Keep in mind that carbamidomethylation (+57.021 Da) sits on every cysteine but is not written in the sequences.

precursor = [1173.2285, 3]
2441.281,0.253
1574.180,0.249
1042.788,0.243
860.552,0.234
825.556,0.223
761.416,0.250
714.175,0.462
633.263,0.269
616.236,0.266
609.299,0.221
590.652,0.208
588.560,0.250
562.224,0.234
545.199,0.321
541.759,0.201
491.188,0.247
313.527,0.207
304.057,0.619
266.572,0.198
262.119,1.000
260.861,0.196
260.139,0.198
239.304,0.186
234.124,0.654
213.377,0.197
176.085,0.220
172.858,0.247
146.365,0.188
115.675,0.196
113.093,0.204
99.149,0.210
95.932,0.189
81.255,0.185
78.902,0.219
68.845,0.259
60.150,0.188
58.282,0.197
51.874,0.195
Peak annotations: [(234.124, "a_2"), (262.119, "b_2"), (491.188, "b_4"), (545.199, "b_5-NH3"), (562.224, "b_5"), (616.236, "b_6-NH3"), (633.263, "b_6"), (761.416, "y_7")]
Candidates, best first:
1) NFNDAASPWEQVGGGDPAAKPQEYNIPPPPEPK (0.60)
2) something unlisted (0.40)

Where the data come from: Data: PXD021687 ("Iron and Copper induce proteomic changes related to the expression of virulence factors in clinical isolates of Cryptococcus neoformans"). Organism of origin: Cryptococcus neoformans VNI. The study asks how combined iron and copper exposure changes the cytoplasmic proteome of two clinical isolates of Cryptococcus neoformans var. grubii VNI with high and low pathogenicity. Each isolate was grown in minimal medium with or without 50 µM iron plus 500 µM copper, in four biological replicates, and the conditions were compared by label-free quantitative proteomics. Recorded for this sample: strain: clinical isolate 2807 (VNI); material: cytoplasmic protein extract of yeast cells; medium: minimal medium. The proteins had been digested by trypsin. The mass spectrometer used for acquisition was Q Exactive HF.